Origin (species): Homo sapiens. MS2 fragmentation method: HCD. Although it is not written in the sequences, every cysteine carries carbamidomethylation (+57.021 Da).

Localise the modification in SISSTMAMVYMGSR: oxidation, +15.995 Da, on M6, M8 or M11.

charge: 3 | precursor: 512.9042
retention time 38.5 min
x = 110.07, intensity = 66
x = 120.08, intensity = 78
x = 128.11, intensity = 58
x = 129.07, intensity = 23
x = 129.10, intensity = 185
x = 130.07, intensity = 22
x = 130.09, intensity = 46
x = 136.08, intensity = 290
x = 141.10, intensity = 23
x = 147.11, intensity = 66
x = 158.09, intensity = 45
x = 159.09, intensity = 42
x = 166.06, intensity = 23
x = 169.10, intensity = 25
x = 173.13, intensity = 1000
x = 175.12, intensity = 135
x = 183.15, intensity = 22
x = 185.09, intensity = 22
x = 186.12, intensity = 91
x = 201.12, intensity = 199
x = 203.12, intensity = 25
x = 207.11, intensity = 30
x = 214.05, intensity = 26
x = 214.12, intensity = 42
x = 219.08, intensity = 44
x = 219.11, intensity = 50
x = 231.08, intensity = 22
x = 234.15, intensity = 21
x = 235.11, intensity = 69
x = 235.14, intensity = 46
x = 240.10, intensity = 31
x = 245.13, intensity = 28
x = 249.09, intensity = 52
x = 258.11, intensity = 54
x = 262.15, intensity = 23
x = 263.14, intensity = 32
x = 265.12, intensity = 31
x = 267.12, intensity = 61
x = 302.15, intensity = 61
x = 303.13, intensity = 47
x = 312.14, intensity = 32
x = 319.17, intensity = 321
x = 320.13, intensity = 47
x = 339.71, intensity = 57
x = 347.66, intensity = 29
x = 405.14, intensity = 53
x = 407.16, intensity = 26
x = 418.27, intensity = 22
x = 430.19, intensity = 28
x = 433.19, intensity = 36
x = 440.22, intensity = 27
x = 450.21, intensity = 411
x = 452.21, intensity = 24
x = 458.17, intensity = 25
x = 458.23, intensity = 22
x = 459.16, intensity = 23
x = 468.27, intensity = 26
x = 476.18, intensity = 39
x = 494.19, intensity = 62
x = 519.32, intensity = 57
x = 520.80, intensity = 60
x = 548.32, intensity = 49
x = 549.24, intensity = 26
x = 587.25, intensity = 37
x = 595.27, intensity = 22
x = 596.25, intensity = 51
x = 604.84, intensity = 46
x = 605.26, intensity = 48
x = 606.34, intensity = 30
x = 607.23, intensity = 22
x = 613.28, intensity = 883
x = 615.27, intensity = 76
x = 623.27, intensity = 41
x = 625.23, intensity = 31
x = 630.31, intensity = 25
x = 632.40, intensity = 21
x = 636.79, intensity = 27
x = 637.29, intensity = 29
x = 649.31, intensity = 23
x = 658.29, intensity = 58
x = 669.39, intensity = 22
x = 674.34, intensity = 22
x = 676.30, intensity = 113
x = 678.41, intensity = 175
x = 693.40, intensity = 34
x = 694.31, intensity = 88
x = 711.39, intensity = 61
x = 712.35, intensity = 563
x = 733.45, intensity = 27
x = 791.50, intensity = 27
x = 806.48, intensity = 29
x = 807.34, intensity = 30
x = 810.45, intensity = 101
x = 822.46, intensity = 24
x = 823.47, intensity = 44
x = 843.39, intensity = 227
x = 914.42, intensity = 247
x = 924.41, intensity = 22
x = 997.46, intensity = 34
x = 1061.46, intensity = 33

Take b7 at 694.31, y7 at 843.39 and y8 at 914.42: this evidence fits M6 and not M8. Placement on M6 fits y4 at 450.21, y5 at 613.28 and y6 at 712.35; placement on M11 does not. The modification resides on M6; written in full, SISSTM(+15.99)AMVYMGSR.

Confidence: firm, 99%
Fragment matches: 136.08: imm. Y; 158.09: y1-NH3; 173.13: a2; 175.12: y1; 201.12: b2; 219.08: int. M(+15.99)A; 231.08: int. TM(+15.99)-H2O; 235.14: int. VY-CO; 245.13: y2-NH3; 249.09: int. TM(+15.99); 262.15: y2; 263.14: int. VY; 302.15: y3-NH3; 319.17: y3; 320.13: int. TM(+15.99)A; 407.16: int. STM(+15.99)A; 450.21: y4; 458.23: b5-H2O; 595.27: y5-H2O; 596.25: y5-NH3; 605.26: b6-H2O; 613.28: y5; 623.27: b6; 630.31: b7-CH4SO; 676.30: b7-H2O; 694.31: b7; 712.35: y6; 807.34: b8-H2O; 843.39: y7; 914.42: y8; 924.41: b9; 997.46: y9-CH4SO; 1061.46: y9